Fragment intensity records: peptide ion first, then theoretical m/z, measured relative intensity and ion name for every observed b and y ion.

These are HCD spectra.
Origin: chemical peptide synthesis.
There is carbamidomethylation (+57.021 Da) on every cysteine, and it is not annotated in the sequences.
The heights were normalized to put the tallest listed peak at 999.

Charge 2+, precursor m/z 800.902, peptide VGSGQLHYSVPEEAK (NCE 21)
147.113 90 y1
218.150 360 y2
347.193 100 y3
429.209 70 b5
476.235 20 y4
542.293 130 b6
573.288 999 y5
627.809 30 b12(2+)
672.356 110 y6
679.352 370 b7
692.331 60 b13(2+)
722.857 190 y13(2+)
727.849 90 b14(2+)
751.368 120 y14(2+)
759.388 270 y7
842.416 200 b8
922.452 260 y8
929.448 90 b9
1028.516 589 b10
1059.510 310 y9
1172.595 110 y10
1254.611 70 b12
1383.654 250 b13
1454.691 100 b14

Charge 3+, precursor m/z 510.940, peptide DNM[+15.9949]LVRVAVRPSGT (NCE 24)
120.066 80 y1
177.087 20 y2
230.077 300 b2
308.674 20 y6(2+)
344.193 20 y7(2+)
361.172 80 y4
373.187 330 b6(2+)
377.113 290 b3
393.727 10 y8(2+)
422.721 170 b7(2+)
458.239 170 b8(2+)
471.778 999 y9(2+)
490.197 90 b4
507.774 20 b9(2+)
517.273 110 y5
521.312 789 y10(2+)
577.854 819 y11(2+)
585.824 50 b10(2+)
589.265 40 b5
616.341 460 y6
651.372 749 y12(2+)
677.867 20 b12(2+)
687.378 170 y7
706.377 70 b13(2+)
708.393 30 y13(2+)
745.366 30 b6
786.447 60 y8
844.435 10 b7

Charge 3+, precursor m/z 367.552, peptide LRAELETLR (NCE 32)
175.119 390 y1
195.129 20 y3(2+)
235.640 30 b4(2+)
270.192 130 b2
288.203 190 y2
341.230 100 b3
389.251 569 y3
470.272 999 b4
494.283 10 y8(2+)
518.293 310 y4
583.356 220 b5
631.377 30 y5
712.399 40 b6

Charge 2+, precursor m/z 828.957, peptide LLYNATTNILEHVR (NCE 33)
175.119 999 y1
227.175 599 b2
411.246 300 y3
540.289 300 y4
653.373 400 y5
715.873 100 y12(2+)
766.457 200 y6
880.500 300 y7
981.548 699 y8
1082.595 699 y9
1153.632 500 y10
1267.675 599 y11

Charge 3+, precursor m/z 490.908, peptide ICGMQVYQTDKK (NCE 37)
147.113 264 y1
274.122 353 b2
275.208 999 y2
331.143 543 b3
390.235 250 y3
391.706 59 y6(2+)
462.184 220 b4
491.282 632 y4
590.242 264 b5
599.300 29 y10(2+)
619.341 382 y5
679.316 29 y11(2+)
689.311 73 b6
782.404 984 y6
881.473 455 y7
1009.531 176 y8
1140.572 44 y9
1197.593 44 y10

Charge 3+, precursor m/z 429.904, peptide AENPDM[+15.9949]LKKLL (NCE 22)
132.102 10 y1
201.087 290 b2
245.186 20 y2
315.130 40 b3
373.281 10 y3
438.765 30 y7(2+)
487.291 490 y8(2+)
544.313 999 y9(2+)
608.834 120 y10(2+)